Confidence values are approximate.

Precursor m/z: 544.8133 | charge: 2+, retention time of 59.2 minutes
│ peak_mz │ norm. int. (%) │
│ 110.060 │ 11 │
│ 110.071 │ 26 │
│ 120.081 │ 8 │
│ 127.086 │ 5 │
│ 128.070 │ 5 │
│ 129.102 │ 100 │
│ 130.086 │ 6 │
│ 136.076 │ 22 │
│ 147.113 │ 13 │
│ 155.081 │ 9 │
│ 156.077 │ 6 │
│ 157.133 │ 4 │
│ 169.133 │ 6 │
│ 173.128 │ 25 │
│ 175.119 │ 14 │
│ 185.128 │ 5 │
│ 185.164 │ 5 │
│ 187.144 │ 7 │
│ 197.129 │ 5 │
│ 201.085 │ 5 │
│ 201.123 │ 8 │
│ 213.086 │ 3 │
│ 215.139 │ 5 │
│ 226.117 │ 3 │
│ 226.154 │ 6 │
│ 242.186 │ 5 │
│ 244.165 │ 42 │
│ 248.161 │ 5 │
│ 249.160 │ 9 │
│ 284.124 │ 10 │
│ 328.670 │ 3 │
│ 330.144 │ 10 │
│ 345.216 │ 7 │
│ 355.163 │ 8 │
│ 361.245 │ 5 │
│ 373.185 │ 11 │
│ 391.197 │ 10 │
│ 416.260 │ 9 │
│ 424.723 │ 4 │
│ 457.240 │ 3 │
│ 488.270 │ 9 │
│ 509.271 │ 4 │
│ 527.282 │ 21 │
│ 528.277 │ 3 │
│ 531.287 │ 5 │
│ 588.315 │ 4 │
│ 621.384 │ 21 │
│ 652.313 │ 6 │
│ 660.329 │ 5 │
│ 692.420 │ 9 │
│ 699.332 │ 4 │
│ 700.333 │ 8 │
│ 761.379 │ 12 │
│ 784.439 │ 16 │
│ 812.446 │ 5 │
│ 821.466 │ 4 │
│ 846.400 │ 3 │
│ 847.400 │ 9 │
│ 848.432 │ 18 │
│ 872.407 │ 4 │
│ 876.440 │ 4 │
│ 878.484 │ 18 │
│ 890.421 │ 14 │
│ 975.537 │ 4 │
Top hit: LPGEAPVIHR, probability 99%
Modified residues: none
Intensity explained: 16%
Cleavages seen: 6 of 9
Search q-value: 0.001
Protein match: Golgi-specific brefeldin A-resistance guanine nucleotide exchange factor 1 (Gbf1, Q6DFZ1)
Protein positions: 791-800
Taxon: Mus musculus
Precursor neutral mass: 1087.612 Da
Identified fragments: 110.071 -> Imm-H, 621.384 -> y(5)+, 878.484 -> y(8)+, 175.119 -> y(1)+, 488.270 -> y(9)++, 692.420 -> y(6)+, 821.466 -> y(7)+, 975.537 -> y(9)+

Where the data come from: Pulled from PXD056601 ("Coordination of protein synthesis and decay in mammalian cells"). This one is from Mus musculus. The sample was digested using trypsin. Mass spectrometer: Orbitrap Exploris 480. Fragmentation method: HCD.